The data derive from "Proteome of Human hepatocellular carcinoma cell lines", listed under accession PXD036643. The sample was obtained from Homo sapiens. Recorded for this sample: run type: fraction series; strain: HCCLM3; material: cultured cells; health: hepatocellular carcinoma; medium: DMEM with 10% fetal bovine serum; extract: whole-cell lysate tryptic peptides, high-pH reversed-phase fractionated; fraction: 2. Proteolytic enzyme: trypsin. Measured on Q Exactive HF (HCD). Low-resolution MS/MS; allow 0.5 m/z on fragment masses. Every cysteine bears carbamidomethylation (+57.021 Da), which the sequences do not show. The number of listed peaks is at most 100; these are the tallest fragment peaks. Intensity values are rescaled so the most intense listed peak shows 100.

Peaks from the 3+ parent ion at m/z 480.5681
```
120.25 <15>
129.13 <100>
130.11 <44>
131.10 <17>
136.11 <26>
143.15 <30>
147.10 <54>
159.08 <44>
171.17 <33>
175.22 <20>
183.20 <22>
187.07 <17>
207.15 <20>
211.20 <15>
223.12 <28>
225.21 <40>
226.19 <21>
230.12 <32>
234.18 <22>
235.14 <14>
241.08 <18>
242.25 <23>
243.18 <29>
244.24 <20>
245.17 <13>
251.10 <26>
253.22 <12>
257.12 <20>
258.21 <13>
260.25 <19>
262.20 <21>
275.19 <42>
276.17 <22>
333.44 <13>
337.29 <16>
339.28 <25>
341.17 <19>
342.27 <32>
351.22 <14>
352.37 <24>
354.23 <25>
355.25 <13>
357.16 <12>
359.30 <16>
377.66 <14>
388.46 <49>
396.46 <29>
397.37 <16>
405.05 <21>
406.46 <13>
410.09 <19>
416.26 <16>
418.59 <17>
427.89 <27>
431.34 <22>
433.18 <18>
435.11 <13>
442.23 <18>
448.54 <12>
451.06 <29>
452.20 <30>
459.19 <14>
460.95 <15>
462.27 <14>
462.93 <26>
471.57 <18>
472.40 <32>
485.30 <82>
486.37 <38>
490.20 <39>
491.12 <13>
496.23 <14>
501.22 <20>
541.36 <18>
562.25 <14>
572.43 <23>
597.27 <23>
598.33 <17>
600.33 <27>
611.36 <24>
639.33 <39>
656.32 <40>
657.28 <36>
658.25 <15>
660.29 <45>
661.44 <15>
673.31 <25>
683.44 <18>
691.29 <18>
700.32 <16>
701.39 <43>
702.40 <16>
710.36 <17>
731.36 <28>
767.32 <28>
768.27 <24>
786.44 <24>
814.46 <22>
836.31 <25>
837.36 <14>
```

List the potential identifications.
(-17.03)-QETHCQSTPLKK
Reliability: secure
Not ruled out: none in contention

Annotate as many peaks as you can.
147.10 is y1; 275.19 is y2; 388.46 is y3; 485.30 is y4; 337.29 is y6²⁺; 225.21 is y6³⁺; 600.33 is y10²⁺; 241.08 is b2; 342.27 is b3; 639.33 is b5; 767.32 is b6; 427.89 is b7²⁺; 129.13 is y1-H2O

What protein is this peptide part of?
Anillin (ANLN, Q9NQW6), residues 465 to 476.

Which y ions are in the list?
y1, y2, y3, y4, y6 and y10.

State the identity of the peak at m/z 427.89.
That's b7²⁺ at m/z 427.89, in other words the first 7 residues (QETHCQS), charge 2+.

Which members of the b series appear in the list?
b2, b3, b5, b6 and b7.